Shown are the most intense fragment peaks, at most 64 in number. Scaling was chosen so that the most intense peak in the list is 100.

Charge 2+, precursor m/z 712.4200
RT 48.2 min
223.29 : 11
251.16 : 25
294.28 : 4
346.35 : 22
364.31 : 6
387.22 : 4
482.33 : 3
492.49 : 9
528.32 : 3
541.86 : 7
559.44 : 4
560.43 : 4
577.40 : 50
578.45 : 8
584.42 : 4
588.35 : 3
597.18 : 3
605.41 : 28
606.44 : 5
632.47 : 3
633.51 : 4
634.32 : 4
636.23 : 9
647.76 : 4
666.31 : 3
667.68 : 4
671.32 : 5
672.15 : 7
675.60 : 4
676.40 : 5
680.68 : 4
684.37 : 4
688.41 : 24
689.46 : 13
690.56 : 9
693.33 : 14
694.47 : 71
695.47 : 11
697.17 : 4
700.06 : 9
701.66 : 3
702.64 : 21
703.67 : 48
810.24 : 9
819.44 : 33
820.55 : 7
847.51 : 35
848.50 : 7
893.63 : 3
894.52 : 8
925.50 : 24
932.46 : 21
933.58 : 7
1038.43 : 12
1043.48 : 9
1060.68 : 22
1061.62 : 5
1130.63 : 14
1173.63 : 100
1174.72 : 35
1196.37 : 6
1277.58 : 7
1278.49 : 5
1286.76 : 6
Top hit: HILQLIEPSVFK
Match confidence: confident
Modifications: none; Calculated mass: 1422.8235 Da; Backbone bonds with an ion: 7 of 11; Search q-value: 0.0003; Species: Mus musculus
Assignments:
y2	294.28
y5	577.40
y7	819.44
y8	932.46
y9	1060.68
y10	1173.63
y11	1286.76
b2	251.16
b3	364.31
b4	492.49
b5	605.41
b7	847.51
b10	1130.63
y6-H2O	688.41
b3-H2O	346.35
b5-NH3	588.35
a2	223.29
precursor-H2O++	703.67
y5 M+1	578.45
b5 M+1	606.44
y6-H2O M+1	689.46
y7 M+1	820.55
b7 M+1	848.50
y8 M+1	933.58
y9 M+1	1061.62
y10 M+1	1174.72

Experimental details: Biological source: Mus musculus. Conditions of this sample: material: heart ventricle lysate; treatment: anti-RyR2 antibody. Proteolytic enzyme: trypsin. Instrument and fragmentation method: LTQ Orbitrap Discovery, CID. Expect fragment mass errors of up to 0.5 m/z.